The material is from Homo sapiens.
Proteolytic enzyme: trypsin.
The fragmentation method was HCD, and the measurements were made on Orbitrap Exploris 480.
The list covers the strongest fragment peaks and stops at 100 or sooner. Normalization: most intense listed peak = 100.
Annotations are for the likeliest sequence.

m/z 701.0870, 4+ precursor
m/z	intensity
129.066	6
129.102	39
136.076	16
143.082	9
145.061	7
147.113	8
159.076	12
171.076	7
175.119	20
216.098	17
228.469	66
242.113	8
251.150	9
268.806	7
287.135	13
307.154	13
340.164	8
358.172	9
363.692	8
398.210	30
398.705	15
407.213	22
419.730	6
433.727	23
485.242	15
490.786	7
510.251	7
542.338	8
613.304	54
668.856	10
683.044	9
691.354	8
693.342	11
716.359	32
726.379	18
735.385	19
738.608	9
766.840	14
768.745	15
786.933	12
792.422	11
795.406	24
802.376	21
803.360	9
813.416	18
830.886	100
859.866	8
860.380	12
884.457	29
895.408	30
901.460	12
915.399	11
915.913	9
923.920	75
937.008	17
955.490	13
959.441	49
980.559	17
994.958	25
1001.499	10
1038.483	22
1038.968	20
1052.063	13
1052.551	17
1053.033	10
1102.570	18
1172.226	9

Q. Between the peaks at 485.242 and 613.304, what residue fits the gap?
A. The observed gap, 128.062, agrees with the residue mass of glutamine (Q), 128.059.

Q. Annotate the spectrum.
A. y1 = 147.113 | y5 = 542.338 | y8 = 901.460 | y13++ = 716.359 | y15++ = 802.376 | y16++ = 830.886 | y17++ = 895.408 | y18++ = 923.920 | y19++ = 959.441 | y20++ = 994.958 | y21++ = 1038.483 | b4 = 485.242 | b5 = 613.304 | b5++ = 307.154 | b6 = 726.379 | b6++ = 363.692 | b7 = 813.416 | b7++ = 407.213 | b8 = 884.457 | b9 = 955.490 | y1-H2O = 129.102 | y18-NH3++ = 915.399 | b7-H2O = 795.406 | b7-H2O++ = 398.210 | b7-NH3++ = 398.705 | b8-H2O++ = 433.727 | internal-AG = 129.066 | internal-AA = 143.082 | internal-SA = 159.076

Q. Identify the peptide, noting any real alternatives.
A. RQAEQLSAAGEGGDAGRMDTEEARPAK
Confidence: 99%
Another precursor seems to contribute: SGAAAAAVTTETAQHAQGAKPQVQPQKR (4+), giving b2 = 145.061 | y1 = 175.119 | b3 = 216.098 | b4 = 287.135 | b5 = 358.172 | y8 = 980.559